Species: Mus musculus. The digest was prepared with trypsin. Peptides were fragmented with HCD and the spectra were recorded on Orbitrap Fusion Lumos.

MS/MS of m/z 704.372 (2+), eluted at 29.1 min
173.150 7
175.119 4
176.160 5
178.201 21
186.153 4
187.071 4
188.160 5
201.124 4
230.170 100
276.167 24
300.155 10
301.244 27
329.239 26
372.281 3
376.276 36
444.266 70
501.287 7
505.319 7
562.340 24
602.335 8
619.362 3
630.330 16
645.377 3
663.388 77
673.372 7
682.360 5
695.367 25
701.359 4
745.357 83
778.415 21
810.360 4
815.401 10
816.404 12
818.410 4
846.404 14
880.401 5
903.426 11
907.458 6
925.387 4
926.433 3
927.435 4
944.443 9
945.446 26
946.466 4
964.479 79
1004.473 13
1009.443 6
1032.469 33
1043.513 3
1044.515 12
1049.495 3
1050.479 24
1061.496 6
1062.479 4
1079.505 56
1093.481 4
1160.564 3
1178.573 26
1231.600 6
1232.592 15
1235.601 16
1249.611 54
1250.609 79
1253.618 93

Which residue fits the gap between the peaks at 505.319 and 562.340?
The spacing comes out at 57.021. That corresponds to glycine (G), residue mass 57.021.

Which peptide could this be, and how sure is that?
#1 [TMT6plex]-VDGEDTGEK[TMT6plex] - 0.99

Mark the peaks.
187.071 → internal GE
230.170 → cleaved tag
301.244 → a1
329.239 → b1
376.276 → y1
444.266 → b2
501.287 → b3
505.319 → y2
562.340 → y3
602.335 → a4
630.330 → b4
645.377 → y4-H2O
663.388 → y4
695.367 → precursor-H2O++
745.357 → b5
778.415 → y5
818.410 → a6
846.404 → b6
903.426 → b7
907.458 → y6
946.466 → y7-H2O
964.479 → y7
1004.473 → a8
1032.469 → b8
1061.496 → y8-H2O
1062.479 → y8-NH3
1079.505 → y8

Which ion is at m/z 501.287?
m/z 501.287 is labelled b3, which refers to the first 3 residues (VDG), charge 1+.

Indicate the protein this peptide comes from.
Probable leucine--tRNA ligase, mitochondrial (Lars2, Q8VDC0), residues 286 to 294.